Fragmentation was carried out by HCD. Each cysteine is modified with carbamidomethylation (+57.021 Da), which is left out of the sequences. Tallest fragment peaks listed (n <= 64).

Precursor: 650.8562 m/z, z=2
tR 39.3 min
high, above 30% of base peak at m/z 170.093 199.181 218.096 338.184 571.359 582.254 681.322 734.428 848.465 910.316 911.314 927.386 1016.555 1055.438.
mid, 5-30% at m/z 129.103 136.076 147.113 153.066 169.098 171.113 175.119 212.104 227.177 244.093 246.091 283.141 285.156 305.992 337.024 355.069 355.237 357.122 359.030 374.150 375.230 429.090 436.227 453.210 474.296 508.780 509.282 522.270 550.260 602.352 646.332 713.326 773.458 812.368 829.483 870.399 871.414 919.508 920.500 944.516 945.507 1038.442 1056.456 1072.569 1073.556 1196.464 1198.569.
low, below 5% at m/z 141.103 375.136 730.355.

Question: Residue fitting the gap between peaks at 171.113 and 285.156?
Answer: The residue matching the gap of 114.043 is asparagine (N), residue mass 114.043.

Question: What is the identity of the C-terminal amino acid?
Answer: The residue is arginine (R).

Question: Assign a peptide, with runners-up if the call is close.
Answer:
1) LGNPANYPVSIR - very strong

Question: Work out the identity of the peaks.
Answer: immonium Y 136.076, b2 171.113, y1 175.119, int(NPA) 283.141, b3 285.156, y3 375.230, b5-17 436.227, y9^2 508.780, y9^2+i 509.282, b6-17 550.260, y5 571.359, b7-17 713.326, b7 730.355, y6 734.428, y7 848.465, y8 919.508, y9 1016.555